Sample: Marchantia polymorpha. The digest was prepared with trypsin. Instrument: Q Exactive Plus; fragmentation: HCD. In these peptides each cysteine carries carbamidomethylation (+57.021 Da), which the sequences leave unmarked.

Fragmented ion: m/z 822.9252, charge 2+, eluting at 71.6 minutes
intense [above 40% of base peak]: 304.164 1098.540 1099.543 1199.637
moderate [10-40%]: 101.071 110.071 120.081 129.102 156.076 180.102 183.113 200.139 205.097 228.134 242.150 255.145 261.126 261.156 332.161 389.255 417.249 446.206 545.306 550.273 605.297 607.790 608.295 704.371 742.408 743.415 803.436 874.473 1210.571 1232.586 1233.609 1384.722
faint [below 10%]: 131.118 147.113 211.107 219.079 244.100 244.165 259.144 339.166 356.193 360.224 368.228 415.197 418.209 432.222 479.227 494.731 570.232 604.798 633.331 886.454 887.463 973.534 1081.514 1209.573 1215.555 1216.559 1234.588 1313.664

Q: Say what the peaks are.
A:
147.113 → y1 +K
244.165 → y2 +P
633.331 → y5 +FQN
704.371 → y6 +A
803.436 → y7 +V
874.473 → y8 +A
973.534 → y9 +V
1199.637 → y11 +PE
1313.664 → y12 +N
1384.722 → y13 +A
261.126 → b2 +IM[+15.9949]
332.161 → b3 +A
446.206 → b4 +N
129.102 → y1-18
304.164 → a3
418.209 → a4
242.150 → int. AVA
101.071 → Imm-Q
120.081 → Imm-F

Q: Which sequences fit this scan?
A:
  IM[+15.9949]ANPEVAVAFQNPK (secure, 99%)

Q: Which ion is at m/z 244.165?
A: The identity of the m/z 244.165 peak is y2: the last 2 residues (PK), charge 1+.

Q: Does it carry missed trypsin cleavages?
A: No missed cleavages.

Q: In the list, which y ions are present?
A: y1, y2, y5, y6, y7, y8, y9, y11, y12 and y13.